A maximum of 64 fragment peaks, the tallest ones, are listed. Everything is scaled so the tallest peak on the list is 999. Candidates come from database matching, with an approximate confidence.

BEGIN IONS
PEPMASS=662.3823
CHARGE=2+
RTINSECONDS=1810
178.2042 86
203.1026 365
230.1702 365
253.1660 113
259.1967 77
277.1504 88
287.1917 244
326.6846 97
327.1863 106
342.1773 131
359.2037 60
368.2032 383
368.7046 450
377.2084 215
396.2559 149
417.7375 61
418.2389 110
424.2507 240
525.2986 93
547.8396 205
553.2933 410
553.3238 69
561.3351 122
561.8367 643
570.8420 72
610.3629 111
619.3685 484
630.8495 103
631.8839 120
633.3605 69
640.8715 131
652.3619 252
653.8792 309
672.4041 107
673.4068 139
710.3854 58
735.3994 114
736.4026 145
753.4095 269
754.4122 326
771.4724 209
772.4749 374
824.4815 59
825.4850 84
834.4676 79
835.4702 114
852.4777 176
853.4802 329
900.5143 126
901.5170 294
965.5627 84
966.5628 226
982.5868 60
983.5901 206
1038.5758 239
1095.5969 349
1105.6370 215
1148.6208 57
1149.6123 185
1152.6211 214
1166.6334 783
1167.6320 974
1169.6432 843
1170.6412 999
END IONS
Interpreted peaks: 203.1026: y2 | 230.1702: tag ion | 259.1967: a1 | 287.1917: b1 | 342.1773: y3-NH3 | 359.2037: y3 | 368.2032: b5-H2O 2+ | 377.2084: b5 2+ | 396.2559: a2 | 417.7375: b6-H2O 2+ | 424.2507: b2 | 525.2986: a3 | 553.2933: b3 | 561.3351: b8 2+ | 652.3619: b4 | 672.4041: y6 | 735.3994: b5-H2O | 753.4095: b5 | 771.4724: y7 | 824.4815: a6 | 834.4676: b6-H2O | 852.4777: b6 | 900.5143: y8 | 965.5627: b7
What it could be:
1) [TMT6plex]-GHEVTVLRPS, 0.99
Monoisotopic mass: 1322.7509 Da | Precursor mass error: -0.7 ppm | Cleavage: one end was not made by the enzyme

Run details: This sample is of Mus musculus origin. Sample conditions: run type: fraction series; material: liver; genotype: Hlcs floxed; time: 24 h fasted; tmt mix: eGFP-injected control and iCre-injected Hlcs liver knockout; fraction: 16. Protein cleavage by trypsin. MS2 spectra: HCD, acquired on Orbitrap Fusion Lumos.